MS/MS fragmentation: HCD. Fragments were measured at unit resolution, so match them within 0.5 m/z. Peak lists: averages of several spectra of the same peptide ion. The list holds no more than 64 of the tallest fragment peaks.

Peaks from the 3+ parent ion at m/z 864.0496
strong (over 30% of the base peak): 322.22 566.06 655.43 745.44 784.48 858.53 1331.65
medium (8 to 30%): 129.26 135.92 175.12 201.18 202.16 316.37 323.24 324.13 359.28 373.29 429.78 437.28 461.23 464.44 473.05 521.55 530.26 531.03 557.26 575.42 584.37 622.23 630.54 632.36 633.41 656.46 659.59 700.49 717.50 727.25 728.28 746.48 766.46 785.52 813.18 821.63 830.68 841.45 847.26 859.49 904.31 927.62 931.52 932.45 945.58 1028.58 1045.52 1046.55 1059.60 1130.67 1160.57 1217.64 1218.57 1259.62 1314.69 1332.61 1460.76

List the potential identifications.
DAHHNGIISNAENGDNFEAFDFR [99%]

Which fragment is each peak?
y(1) +R	175.12
y(2) +F	322.22
y(3) +D	437.28
y(4) +F	584.37
y(5) +A	655.43
y(6) +E	784.48
y(7) +F	931.52
y(8) +N	1045.52
y(9) +D	1160.57
y(10) +G	1217.64
y(11) +N	1331.65
y(12) +E	1460.76
b(4)	461.23
b(5) +N	575.42
b(6) +G	632.36
b(7) +I	745.44
b(7)²⁺	373.29
b(8) +I	858.53
b(8)²⁺	429.78
b(9) +S	945.58
b(10) +N	1059.60
b(10)²⁺	530.26
b(11) +A	1130.67
b(11)²⁺	566.06
b(12) +E	1259.62
b(12)²⁺	630.54
b(16)²⁺	830.68
b(17)²⁺ +F	904.31
y(8)-NH3	1028.58
b(5)-H2O	557.26
b(8)-NH3	841.45
b(9)-H2O	927.62
b(16)-H2O²⁺	821.63
y(13)²⁺ or y(6)-H2O	766.46
b(6) M+1	633.41
y(5) M+1	656.46
b(7) M+1	746.48
y(6) M+1	785.52
b(8) M+1	859.49
y(7) M+1	932.45
y(8) M+1	1046.55
y(10) M+1	1218.57
y(11) M+1	1332.61

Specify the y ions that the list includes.
y1, y2, y3, y4, y5, y6, y7, y8, y9, y10, y11 and y12.

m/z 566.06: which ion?
The peak at m/z 566.06 is the ion b(11)²⁺, which here means the first 11 residues (DAHHNGIISNA), charge 2+.